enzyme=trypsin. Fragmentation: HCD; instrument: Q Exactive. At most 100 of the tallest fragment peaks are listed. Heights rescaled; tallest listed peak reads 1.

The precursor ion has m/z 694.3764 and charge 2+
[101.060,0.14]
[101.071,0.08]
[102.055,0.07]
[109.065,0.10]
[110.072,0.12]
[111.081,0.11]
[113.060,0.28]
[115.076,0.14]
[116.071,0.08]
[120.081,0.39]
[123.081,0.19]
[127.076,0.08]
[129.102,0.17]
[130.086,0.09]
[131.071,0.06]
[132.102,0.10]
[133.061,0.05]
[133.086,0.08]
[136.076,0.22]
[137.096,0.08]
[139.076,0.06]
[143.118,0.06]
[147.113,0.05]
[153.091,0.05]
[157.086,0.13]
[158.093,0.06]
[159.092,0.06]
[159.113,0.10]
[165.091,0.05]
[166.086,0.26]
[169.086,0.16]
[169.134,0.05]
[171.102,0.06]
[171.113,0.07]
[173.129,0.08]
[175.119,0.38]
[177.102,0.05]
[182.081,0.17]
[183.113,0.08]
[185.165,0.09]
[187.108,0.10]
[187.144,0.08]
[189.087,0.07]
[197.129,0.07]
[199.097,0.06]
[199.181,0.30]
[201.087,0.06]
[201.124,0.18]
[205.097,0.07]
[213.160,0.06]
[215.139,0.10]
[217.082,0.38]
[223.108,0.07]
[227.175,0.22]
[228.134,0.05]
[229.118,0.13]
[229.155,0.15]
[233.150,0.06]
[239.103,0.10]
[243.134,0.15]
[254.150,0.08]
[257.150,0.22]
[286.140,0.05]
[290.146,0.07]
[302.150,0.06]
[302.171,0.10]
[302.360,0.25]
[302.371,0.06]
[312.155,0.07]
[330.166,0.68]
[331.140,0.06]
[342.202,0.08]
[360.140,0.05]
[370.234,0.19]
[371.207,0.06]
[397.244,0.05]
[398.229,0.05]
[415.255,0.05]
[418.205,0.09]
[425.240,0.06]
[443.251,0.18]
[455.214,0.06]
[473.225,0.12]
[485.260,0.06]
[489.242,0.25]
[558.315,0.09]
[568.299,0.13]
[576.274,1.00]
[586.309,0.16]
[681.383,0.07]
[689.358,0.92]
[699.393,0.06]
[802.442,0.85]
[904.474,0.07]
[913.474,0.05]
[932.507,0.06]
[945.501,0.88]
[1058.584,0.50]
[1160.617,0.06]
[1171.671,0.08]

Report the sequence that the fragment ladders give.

Precursor (2+) at m/z 694.3764: neutral mass 1386.738 Da.

y series, read from the C-terminus, beginning at water plus a proton (19.018):
y1 175.119: +156.101 = R
y2 290.146: +115.027 = D
y3 418.205: +128.059 = Q
y4 489.242: +71.037 = A
y5 576.274: +87.032 = S
y6 689.358: +113.084 = L/I
y7 802.442: +113.084 = L/I
y8 945.501: +143.059 = E(+14.02)
y9 1058.584: +113.083 = L/I
y10 1171.671: +113.087 = L/I
From the end of the y ladder to the whole peptide (MH+): 216.07 = a mass that would fit D + T, or E + S

b series from the N-terminal end, starting value H+ (1.007):
b2 217.082: +216.075 = a mass that would fit D + T, or E + S
b3 330.166: +113.084 = L/I
b4 443.251: +113.085 = L/I
b5 586.309: +143.058 = E(+14.02)
b6 699.393: +113.084 = L/I

Sequence with mass gaps: <216.075>LLE[Methyl]LLSAQDR. Each L may be isoleucine.

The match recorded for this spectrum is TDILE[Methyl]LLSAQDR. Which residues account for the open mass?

TD accounts for the 216.075 gap (calc. 216.075).
Its calculated mass is 1386.735 Da, and the precursor gives 1386.738.

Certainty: 0.90
Explained peaks: [(101.07, "imm. Q"), (158.09, "y(1)-NH3"), (173.13, "int(LS-CO)"), (175.12, "y(1)"), (183.11, "int(LS-H2O)"), (189.09, "a(2)"), (199.18, "int(IL-CO)"), (201.12, "int(LS)"), (217.08, "b(2)"), (227.18, "int(IL)"), (229.12, "int(DI)"), (229.16, "int(LE[Methyl]-CO)"), (257.15, "int(LE[Methyl])"), (290.15, "y(2)"), (302.17, "a(3)"), (312.16, "b(3)-H2O"), (330.17, "b(3)"), (342.20, "int(DIL)"), (370.23, "int(ILE[Methyl])"), (415.26, "a(4)"), (418.21, "y(3)"), (425.24, "b(4)-H2O"), (443.25, "b(4)"), (485.26, "int(DILE[Methyl])"), (489.24, "y(4)"), (558.32, "a(5)"), (568.30, "b(5)-H2O"), (576.27, "y(5)"), (586.31, "b(5)"), (681.38, "b(6)-H2O"), (689.36, "y(6)"), (699.39, "b(6)"), (802.44, "y(7)"), (945.50, "y(8)"), (1058.58, "y(9)"), (1171.67, "y(10)")]